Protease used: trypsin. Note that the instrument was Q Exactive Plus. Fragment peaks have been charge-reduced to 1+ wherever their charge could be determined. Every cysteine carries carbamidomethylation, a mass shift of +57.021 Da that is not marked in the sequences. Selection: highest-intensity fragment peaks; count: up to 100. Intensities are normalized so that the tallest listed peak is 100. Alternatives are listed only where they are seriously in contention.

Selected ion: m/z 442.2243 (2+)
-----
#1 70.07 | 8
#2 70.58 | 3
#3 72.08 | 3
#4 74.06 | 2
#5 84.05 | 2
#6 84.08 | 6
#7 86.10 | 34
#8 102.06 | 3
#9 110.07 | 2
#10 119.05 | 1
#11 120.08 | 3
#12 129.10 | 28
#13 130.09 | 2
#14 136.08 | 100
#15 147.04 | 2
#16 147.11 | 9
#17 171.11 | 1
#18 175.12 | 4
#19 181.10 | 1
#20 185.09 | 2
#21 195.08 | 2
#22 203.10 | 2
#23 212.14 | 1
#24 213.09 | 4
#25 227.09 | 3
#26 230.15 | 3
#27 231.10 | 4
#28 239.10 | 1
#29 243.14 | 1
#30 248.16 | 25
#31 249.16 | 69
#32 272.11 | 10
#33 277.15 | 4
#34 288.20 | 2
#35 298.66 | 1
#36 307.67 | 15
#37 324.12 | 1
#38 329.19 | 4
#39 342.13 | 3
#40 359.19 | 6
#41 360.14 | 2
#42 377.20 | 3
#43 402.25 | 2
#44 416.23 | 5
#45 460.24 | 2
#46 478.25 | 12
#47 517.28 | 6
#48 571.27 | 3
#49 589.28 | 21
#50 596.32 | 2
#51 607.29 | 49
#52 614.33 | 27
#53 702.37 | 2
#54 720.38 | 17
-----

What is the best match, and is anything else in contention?
#1 YIETETK, 0.99

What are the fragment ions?
- 136.08: Imm-Y
- 249.16: a2
- 607.29: y5
- 86.10: Imm-L/I
- 129.10: y1-18
- 248.16: y2
- 589.28: y5-18
- 720.38: y6
- 478.25: y4
- 147.11: y1
- 84.08: Imm-K-17
- 359.19: y3-18
- 213.09: ET-18 internal
- 277.15: b2
- 231.10: ET internal
- 230.15: y2-18
- 342.13: ETE-18 internal
- 377.20: y3
- 102.06: Imm-E
- 84.05: Imm-E-18
- 360.14: ETE internal
- 74.06: Imm-T
- 130.09: y1-17
- 203.10: ET-28 internal
- 702.37: y6-18
- 460.24: y4-18
- 243.14: IE internal

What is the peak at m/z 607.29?
The ion observed at m/z 607.29 is y5. It represents the last 5 residues (ETETK), charge 1+.

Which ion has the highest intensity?
The peak at m/z 136.08 is Imm-Y: the immonium ion of tyrosine.